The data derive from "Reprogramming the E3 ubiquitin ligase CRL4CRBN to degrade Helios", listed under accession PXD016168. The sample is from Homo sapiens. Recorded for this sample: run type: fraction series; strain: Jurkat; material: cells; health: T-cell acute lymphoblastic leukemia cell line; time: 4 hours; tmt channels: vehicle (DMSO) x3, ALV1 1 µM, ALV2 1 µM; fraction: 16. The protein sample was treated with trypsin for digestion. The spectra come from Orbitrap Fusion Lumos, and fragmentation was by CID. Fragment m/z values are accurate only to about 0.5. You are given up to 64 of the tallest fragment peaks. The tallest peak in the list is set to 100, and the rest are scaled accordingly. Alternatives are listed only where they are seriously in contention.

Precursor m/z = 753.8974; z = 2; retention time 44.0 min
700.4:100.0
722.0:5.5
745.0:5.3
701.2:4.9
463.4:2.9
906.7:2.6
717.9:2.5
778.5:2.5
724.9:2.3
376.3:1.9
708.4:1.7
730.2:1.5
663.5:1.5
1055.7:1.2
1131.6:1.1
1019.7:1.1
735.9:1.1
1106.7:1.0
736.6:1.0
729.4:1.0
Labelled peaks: y2 (463.4), y4 (663.5), y5 (778.5), y6 (906.7), b7 (729.4), b11 (1131.6), p-18^2 (745.0)
Matches:
1. AEEASLQDSLSK[+229.1629] - 0.90
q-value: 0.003; Precursor neutral mass: 1505.780 Da; Order not shown by the fragments: A1-L6, S9-L10